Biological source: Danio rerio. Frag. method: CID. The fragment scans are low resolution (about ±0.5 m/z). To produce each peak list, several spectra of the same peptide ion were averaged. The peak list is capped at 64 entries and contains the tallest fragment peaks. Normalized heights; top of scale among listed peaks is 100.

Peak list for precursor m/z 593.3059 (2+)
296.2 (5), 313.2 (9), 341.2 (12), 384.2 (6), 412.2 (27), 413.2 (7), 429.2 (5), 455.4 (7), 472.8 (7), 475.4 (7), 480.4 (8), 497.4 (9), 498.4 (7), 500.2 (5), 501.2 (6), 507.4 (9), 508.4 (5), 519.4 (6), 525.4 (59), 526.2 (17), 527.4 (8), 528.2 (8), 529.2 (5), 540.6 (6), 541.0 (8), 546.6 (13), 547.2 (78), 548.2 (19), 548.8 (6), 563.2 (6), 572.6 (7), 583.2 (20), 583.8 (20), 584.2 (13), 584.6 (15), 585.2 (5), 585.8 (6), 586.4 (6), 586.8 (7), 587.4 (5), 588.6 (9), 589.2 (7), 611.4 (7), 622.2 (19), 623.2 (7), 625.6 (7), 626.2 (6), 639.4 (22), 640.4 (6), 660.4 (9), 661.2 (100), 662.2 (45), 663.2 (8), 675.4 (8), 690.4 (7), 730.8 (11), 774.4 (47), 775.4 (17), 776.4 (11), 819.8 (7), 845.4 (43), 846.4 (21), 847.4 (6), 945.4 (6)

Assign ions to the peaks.
y4: 547.2
y5 +N: 661.2
y6 +I: 774.4
y7 +A: 845.4
b4: 341.2
b5 +A: 412.2
b6 +I: 525.4
b7 +N: 639.4
b6-H2O: 507.4
a4: 313.2
a7: 611.4
b5 M+1: 413.2
y4 M+1: 548.2
b7 M+1: 640.4
y5 M+1: 662.2
y6 M+1: 775.4
y7 M+1: 846.4

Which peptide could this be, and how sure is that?
1. GALVAINPC[Carbamidomethyl]DR, 0.99